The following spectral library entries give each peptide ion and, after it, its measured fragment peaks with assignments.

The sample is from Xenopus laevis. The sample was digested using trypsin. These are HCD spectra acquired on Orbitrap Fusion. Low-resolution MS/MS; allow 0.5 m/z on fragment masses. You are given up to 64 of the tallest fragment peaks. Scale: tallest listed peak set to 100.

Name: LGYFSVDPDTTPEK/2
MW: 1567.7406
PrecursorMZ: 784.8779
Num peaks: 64
120.2 8 immonium F
129.1 11 y1-H2O
136.1 100 immonium Y
137.1 6
147.0 8 y1
171.1 6 b2
213.2 4
221.0 5
227.1 5
235.1 7
283.1 17
289.2 6
311.3 7
334.1 36 b3
335.1 7
355.2 7 y3-H2O
373.2 46 y3
374.2 9 y3 isotope
415.2 6
434.1 6
453.2 10 a4
455.2 6
456.3 5
474.3 11 y4
502.3 6
505.4 6
506.2 7
575.2 11 y5
576.1 5 y5 isotope
596.5 4
622.3 4
651.3 4
671.1 4
684.4 10
690.4 5 y6
691.3 5
764.2 9 b7-H2O
782.1 11
787.4 78 y7
788.3 28 y7 isotope
805.2 5
819.0 4
829.1 4
863.5 4
865.2 4
897.4 6
902.3 38 y8
903.3 16 y8 isotope
912.3 7
948.6 3
966.5 5 a9
1001.4 20 y9
1002.5 9 y9 isotope
1023.4 17
1088.5 53 y10
1089.5 24 y10 isotope
1094.7 10
1136.4 8
1207.4 6
1217.6 5 y11-H2O
1218.5 4
1235.6 23 y11
1236.6 18 y11 isotope
1455.6 6 y13
Estimated confidence: high

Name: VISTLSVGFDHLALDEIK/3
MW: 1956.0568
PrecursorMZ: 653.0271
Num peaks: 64
129.0 25
130.1 19
147.2 30 y1
185.2 100 a2
187.1 16
199.1 60
201.1 12
213.1 28 b2
219.1 14
227.2 61
244.1 32
284.2 18
332.1 14
357.3 12
358.4 12
371.1 16
374.2 19
389.3 12 y3
431.8 9
444.3 13
452.4 9
469.9 14 y8++
472.2 8
479.1 9
527.9 12
533.8 11
556.3 11
573.1 11
590.9 11
592.0 16 y10-H2O++
601.4 25 b6
620.4 12 y17+++ or y11-H2O++
649.7 12
688.3 11 y6
701.1 16
715.3 31
720.3 13
722.2 16
722.9 21 y13++
779.3 30 y14++
801.4 14 y7
819.3 14
862.4 50
872.8 15
873.4 14 y16++
874.1 14
933.5 24
934.6 7
938.5 11 y8
939.5 8 y8 isotope
950.5 7
956.2 8
1011.4 8
1053.5 9 y9
1054.6 8
1070.6 6
1080.6 55
1200.6 7 y10
1257.7 31 y11
1258.7 23 y11 isotope
1259.6 6
1357.6 13
1444.7 8
1485.7 12
Estimated confidence: high